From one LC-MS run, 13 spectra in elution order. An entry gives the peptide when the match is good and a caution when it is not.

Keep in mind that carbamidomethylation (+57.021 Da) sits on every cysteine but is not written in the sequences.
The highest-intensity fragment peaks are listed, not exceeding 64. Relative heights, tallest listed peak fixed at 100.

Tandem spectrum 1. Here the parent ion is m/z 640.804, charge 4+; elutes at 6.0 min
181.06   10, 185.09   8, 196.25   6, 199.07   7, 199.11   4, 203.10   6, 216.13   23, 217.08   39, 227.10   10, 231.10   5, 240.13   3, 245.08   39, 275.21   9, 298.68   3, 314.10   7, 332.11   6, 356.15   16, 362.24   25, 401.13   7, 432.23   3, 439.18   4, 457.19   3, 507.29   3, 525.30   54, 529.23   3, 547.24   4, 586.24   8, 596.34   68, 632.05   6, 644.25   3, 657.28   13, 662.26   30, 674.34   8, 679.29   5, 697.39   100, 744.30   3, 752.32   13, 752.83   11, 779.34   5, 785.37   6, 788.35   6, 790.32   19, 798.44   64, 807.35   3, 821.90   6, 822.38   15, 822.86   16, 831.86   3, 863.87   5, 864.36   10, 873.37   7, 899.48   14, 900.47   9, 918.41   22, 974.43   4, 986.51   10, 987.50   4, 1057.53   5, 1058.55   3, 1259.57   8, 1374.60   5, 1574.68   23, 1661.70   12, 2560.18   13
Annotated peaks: -
Candidate: unknown

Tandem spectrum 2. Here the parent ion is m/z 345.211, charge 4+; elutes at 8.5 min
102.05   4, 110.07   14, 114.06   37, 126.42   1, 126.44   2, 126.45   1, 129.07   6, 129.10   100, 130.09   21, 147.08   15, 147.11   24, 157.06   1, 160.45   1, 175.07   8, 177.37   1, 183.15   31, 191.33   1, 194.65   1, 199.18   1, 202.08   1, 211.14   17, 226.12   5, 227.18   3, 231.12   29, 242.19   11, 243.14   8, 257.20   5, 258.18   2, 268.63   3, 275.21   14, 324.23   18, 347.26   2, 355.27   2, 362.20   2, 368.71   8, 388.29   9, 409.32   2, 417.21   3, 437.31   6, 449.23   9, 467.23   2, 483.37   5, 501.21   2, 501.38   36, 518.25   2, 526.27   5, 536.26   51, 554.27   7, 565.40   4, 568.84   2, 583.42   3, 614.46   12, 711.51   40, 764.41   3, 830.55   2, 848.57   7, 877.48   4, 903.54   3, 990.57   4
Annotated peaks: -
Candidate: unknown

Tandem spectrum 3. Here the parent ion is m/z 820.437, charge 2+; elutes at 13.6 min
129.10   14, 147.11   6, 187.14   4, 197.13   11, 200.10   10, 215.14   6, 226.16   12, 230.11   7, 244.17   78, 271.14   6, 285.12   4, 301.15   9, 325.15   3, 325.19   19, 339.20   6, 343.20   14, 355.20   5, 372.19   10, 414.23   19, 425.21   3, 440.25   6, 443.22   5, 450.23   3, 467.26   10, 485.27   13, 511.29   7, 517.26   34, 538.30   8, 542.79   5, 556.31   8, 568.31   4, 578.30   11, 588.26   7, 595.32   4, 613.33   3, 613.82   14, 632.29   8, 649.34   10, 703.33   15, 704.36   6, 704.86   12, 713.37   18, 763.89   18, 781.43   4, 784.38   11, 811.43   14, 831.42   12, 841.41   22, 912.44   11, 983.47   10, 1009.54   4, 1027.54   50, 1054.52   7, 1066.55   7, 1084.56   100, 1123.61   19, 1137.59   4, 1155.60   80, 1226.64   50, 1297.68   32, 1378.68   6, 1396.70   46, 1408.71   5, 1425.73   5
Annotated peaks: -
Candidate: not identified

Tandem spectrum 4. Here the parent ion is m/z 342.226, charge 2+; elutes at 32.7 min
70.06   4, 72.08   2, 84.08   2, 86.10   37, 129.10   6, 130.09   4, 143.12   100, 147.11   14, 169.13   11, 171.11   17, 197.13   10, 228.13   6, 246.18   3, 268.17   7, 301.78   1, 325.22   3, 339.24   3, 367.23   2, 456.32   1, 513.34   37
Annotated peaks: 147.11 is y1 +K | 246.18 is y2 +V | 456.32 is y4 +LP | 513.34 is y5 +G | 171.11 is b2 +GL | 228.13 is b3 +G | 129.10 is y1-18 | 130.09 is y1-17 | 325.22 is y3-18 | 143.12 is a2 | 169.13 is int PV-28 | 197.13 is int PV | 268.17 is int GLP | 367.23 is int GLPV | 70.06 is Imm-P | 72.08 is Imm-V | 84.08 is Imm-K-17 | 86.10 is Imm-L/I
Candidate: GLGLPVK
Probability: 0.60

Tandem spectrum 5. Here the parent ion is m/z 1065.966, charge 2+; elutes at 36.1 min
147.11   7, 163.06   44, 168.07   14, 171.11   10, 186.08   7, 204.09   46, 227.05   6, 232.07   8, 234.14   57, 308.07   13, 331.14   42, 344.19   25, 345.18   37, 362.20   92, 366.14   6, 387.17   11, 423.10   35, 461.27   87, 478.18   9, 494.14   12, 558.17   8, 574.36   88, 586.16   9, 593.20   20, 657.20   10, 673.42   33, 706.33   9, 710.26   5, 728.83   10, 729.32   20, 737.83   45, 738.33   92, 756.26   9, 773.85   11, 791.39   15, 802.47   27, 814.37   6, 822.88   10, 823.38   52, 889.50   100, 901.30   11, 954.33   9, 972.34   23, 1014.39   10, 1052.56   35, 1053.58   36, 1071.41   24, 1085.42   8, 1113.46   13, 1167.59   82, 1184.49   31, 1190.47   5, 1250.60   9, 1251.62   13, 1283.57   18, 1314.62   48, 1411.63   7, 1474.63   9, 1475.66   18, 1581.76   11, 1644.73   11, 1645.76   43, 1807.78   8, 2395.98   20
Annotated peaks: -
Candidate: unknown

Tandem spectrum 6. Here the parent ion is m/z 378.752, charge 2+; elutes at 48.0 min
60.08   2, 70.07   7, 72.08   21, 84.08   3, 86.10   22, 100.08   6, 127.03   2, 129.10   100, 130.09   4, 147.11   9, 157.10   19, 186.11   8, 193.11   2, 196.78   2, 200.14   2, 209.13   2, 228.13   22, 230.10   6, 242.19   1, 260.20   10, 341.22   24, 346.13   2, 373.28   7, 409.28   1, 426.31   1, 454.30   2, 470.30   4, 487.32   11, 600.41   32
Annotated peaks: 147.11 is y1 +K | 260.20 is y2 +L | 373.28 is y3 +I | 200.14 is b2 +KA | 129.10 is y1-18 | 130.09 is y1-17 | 242.19 is y2-18 | 70.07 is Imm-P | 84.08 is Imm-K-17 | 86.10 is Imm-L/I
Candidate: KASPILK
Probability: 0.75

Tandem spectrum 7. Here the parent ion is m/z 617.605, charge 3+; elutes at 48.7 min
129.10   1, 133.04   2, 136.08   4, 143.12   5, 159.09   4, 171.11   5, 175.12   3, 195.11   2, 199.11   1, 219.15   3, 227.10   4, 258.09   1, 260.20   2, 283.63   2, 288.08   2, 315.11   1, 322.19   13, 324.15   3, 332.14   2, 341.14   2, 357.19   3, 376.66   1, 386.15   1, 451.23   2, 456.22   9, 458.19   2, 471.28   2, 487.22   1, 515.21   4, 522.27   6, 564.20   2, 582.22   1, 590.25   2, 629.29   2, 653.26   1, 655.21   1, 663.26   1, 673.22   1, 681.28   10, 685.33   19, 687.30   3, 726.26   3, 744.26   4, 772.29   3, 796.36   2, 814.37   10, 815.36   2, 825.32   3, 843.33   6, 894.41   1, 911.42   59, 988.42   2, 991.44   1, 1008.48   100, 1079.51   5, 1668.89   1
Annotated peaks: -
Candidate: no peptide assigned

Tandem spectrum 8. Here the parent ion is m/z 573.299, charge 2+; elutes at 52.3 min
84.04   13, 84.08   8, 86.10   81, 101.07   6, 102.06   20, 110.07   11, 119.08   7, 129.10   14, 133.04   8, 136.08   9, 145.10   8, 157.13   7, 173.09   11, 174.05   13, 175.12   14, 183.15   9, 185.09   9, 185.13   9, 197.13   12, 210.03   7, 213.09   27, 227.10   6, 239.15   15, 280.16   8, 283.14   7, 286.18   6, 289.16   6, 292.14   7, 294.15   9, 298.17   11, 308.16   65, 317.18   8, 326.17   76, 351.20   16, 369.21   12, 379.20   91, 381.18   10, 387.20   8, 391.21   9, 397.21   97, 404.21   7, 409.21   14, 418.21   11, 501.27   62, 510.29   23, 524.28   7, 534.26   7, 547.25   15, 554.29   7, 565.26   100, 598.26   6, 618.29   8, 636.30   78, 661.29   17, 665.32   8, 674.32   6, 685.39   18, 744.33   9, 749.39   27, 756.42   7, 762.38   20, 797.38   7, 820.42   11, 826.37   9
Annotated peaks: -
Candidate: none found

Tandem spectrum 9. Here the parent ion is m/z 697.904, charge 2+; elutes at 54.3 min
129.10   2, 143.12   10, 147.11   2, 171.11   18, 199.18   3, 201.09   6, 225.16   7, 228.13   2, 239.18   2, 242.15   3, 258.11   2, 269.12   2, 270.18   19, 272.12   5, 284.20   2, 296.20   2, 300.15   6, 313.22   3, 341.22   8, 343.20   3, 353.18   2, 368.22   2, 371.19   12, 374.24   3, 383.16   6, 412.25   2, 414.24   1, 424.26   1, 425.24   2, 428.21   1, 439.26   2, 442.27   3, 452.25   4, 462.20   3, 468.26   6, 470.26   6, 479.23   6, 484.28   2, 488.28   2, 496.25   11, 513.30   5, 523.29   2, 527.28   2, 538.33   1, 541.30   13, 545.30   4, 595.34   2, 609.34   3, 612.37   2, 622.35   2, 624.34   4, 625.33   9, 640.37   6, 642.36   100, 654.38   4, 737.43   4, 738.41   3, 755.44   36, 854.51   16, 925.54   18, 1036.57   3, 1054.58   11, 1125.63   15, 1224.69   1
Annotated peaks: -
Candidate: unknown

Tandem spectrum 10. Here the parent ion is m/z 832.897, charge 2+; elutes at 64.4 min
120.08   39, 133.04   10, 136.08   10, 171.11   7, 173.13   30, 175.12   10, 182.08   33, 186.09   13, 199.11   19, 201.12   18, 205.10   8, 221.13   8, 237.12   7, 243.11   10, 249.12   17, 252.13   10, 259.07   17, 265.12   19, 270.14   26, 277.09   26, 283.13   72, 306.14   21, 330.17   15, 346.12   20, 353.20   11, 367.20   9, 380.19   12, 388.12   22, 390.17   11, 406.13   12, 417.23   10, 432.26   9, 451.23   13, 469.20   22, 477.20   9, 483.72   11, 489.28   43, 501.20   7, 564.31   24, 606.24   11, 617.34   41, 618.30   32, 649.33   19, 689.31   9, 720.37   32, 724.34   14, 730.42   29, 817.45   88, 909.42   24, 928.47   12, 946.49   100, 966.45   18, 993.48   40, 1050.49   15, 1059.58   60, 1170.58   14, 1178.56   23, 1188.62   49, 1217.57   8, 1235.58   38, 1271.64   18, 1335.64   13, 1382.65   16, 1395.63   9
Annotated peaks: -
Candidate: unknown
Part of the spectrum fits: SLEM[Oxidation]ELESLQGSAVR (2+), giving 175.12 is y1 | 201.12 is b2 | 330.17 is b3 | 432.26 is y4 | 477.20 is b4 | 489.28 is y5 | 606.24 is b5 | 617.34 is y6 | 730.42 is y7 | 817.45 is y8 | 946.49 is y9 | 1059.58 is y10 | 1188.62 is y11

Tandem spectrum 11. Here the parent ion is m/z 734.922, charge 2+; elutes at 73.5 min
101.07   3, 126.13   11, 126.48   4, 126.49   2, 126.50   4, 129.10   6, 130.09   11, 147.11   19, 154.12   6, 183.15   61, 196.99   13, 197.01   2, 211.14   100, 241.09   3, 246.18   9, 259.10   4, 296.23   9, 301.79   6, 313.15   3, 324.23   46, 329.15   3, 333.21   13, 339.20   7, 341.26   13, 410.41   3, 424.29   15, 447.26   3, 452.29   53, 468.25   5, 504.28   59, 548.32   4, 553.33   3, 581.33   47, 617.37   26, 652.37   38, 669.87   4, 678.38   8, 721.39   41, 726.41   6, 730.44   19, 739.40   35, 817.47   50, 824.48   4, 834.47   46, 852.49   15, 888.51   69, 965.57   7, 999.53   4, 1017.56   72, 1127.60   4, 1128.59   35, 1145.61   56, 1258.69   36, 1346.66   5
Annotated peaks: -
Candidate: unassigned

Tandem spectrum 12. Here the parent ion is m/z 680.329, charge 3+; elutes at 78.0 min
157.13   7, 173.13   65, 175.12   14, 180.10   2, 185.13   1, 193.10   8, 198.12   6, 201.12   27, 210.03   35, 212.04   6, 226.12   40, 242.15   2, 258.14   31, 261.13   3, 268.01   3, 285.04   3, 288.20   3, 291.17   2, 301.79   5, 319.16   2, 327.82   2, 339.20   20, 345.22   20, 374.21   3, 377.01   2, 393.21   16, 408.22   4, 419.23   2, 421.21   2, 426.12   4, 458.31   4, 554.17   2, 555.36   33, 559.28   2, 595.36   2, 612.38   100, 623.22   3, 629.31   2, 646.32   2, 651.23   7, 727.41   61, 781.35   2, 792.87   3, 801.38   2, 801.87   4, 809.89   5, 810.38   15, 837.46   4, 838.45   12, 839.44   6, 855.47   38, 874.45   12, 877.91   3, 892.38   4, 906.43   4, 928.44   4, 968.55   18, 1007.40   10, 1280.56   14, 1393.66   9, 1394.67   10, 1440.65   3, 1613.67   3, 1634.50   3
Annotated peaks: -
Candidate: unassigned

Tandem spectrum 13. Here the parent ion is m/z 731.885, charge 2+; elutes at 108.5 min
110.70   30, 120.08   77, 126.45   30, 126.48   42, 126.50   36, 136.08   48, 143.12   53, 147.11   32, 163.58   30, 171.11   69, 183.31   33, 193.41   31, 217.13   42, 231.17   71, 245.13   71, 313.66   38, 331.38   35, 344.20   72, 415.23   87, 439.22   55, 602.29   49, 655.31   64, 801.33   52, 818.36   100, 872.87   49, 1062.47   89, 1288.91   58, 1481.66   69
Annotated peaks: -
Candidate: not identified

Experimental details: Sample source (organism): Sordaria macrospora. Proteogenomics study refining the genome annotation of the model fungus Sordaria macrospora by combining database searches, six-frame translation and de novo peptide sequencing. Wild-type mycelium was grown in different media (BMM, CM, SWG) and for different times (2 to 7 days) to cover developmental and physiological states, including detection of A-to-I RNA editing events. The sample: strain: R19027 (wild type); genotype: wild type; genome: PRJNA391581; material: mycelium; time: 7 days; medium: BMM liquid medium; method: trypsin digestion, pH 8. Proteins were proteolysed with trypsin.